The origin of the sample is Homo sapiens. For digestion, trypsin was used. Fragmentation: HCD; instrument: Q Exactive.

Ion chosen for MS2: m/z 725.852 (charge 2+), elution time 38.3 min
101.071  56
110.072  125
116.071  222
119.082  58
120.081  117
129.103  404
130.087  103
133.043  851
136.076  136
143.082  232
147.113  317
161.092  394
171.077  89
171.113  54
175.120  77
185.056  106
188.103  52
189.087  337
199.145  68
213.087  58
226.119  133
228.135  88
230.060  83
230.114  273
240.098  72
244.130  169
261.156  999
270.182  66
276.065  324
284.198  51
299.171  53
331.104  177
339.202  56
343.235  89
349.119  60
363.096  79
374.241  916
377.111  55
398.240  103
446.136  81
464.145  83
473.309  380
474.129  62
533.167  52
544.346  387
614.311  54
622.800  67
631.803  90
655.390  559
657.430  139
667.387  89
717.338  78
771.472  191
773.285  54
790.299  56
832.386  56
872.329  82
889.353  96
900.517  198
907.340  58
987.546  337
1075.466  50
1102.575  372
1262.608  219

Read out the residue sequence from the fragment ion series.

The precursor ion at m/z 725.852 carries charge 2+, so its neutral mass is 1449.689 Da.

y series (read from the C-terminus; start 19.018, water plus a proton):
y1 147.113: +128.095 = K
y2 261.156: +114.043 = N
y3 374.241: +113.085 = L/I
y4 473.309: +99.068 = V
y5 544.346: +71.037 = A
y6 657.430: +113.084 = L/I
y7 771.472: +114.042 = N
y8 900.517: +129.045 = E
y9 987.546: +87.029 = S
y10 1102.575: +115.029 = D
y11 1262.608: +160.033 = C(+57.02)
Subtract the last y ion from the whole peptide (MH+): 188.09 = perhaps S + T (order unknown)

Here is the b series, read from the N-terminus and starting from a proton (1.007):
b2 189.087: +188.080 = perhaps G + M, or S + T (order unknown)
b3 349.119: +160.032 = C(+57.02)
b4 464.145: +115.026 = D
b? 907.340: +443.195 = a stretch that the mass alone does not identify

What the steps support is <gap 188.080>C(+57.02)DSENLAVLNK; they leave the rest open. Leu and Ile weigh the same, so both are written L.

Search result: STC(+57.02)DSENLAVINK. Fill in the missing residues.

The gap of 188.080 is ST, calculated 188.080.
Whole peptide: calculated 1449.677 Da, measured 1449.689.

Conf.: 99%
Annotation: 147.11 [y1]; 261.16 [y2]; 374.24 [y3]; 473.31 [y4]; 544.35 [y5]; 657.43 [y6]; 771.47 [y7]; 900.52 [y8]; 987.55 [y9]; 1102.58 [y10]; 1262.61 [y11]; 631.80 [y11++]; 189.09 [b2]; 349.12 [b3]; 464.15 [b4]; 907.34 [b8]; 129.10 [y1-H2O]; 130.09 [y1-NH3]; 244.13 [y2-NH3]; 622.80 [y11-H2O++]; 171.08 [b2-H2O]; 331.10 [b3-H2O]; 446.14 [b4-H2O]; 533.17 [b5-H2O]; 161.09 [a2]; 717.34 [precursor-NH3++]; 171.11 [internal-AV]; 228.14 [internal-NL]; 276.07 [internal-C(+57.02)D]; 284.20 [internal-LAV]; 299.17 [internal-NLA]; 363.10 [internal-C(+57.02)DS]; 377.11 [internal-TC(+57.02)D]; 398.24 [internal-NLAV]; 133.04 [Imm-C(cam)]